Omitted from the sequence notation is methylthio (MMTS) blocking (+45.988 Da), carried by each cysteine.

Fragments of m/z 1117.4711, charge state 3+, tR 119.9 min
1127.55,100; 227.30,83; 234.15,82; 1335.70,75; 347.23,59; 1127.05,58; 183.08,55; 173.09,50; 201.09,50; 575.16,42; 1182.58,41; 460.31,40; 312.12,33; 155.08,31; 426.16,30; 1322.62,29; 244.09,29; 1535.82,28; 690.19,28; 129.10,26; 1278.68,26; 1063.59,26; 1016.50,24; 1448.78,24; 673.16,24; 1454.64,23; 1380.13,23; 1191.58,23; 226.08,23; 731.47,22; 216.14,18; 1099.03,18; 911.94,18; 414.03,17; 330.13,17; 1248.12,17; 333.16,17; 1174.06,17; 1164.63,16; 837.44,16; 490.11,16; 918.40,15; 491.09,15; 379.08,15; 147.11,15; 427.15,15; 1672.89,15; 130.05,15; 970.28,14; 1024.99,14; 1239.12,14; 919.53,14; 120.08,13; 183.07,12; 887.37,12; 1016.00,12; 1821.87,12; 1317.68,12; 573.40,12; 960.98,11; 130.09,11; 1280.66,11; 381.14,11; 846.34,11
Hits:
* EAENCDCLQGFQVCHSLGGGTGSGMGTLLISK: very high
Molecular formula: C135H220N38O47S7
Precursor error: -3.7 ppm
Explained intensity: 73%
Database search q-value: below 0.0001
Precursor neutral mass: 3349.391 Da
Order not shown by the fragments: E1-A2, N4-L8, G10-F11, C14-H15, G22-S23, G24-M25, G26-T27
Peak assignments:
1127.55,100 (y23++ 13C); 227.30,83 (unknown); 234.15,82 (y2+); 1335.70,75 (y15+); 347.23,59 (y3+); 1127.05,58 (y23++); 183.08,55 (b2-H2O+); 173.09,50 (a2+); 201.09,50 (b2+); 575.16,42 (b5-H2O+); 1182.58,41 (y24-NH3++); 460.31,40 (y4+); 312.12,33 (b3-H2O+); 155.08,31 (unknown); 426.16,30 (b4-H2O+); 1322.62,29 (unknown); 244.09,29 (int(EN)); 1535.82,28 (y17+); 690.19,28 (b6-H2O+); 129.10,26 (y1-H2O+); 1278.68,26 (y14+); 1063.59,26 (y11+); 1016.50,24 (y21-NH3++); 1448.78,24 (y16+); 673.16,24 (unknown); 1454.64,23 (unknown); 1380.13,23 (unknown); 1191.58,23 (unknown); 226.08,23 (int(EN-H2O)); 731.47,22 (y7+); 216.14,18 (y2-H2O+); 1099.03,18 (unknown); 911.94,18 (unknown); 414.03,17 (int(CDC)); 330.13,17 (b3+); 1248.12,17 (unknown); 333.16,17 (int(QGF)); 1174.06,17 (unknown); 1164.63,16 (y12+); 837.44,16 (unknown); 490.11,16 (unknown); 918.40,15 (unknown); 491.09,15 (unknown); 379.08,15 (int(NCD)); 147.11,15 (y1+); 427.15,15 (b4-NH3+); 1672.89,15 (unknown); 130.05,15 (unknown); 970.28,14 (b8+); 1024.99,14 (y21++); 1239.12,14 (y25-NH3++); 919.53,14 (y9+); 120.08,13 (imm F); 183.07,12 (unknown); 887.37,12 (unknown); 1016.00,12 (y21-H2O++); 1821.87,12 (y19+); 1317.68,12 (y15-H2O+); 573.40,12 (y5+); 960.98,11 (y20++); 130.09,11 (y1-NH3+); 1280.66,11 (unknown); 381.14,11 (unknown); 846.34,11 (unknown)

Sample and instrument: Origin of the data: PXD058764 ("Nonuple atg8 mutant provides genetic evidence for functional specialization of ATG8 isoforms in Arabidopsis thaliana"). The sample is from Arabidopsis thaliana. Recorded for this sample: strain: Col-0; material: seedlings, 7-day-old; extract: streptavidin pull-down of biotinylated proteins, on-bead trypsin digest. The protease used was trypsin. MS/MS on Orbitrap Exploris 480, fragmentation by HCD.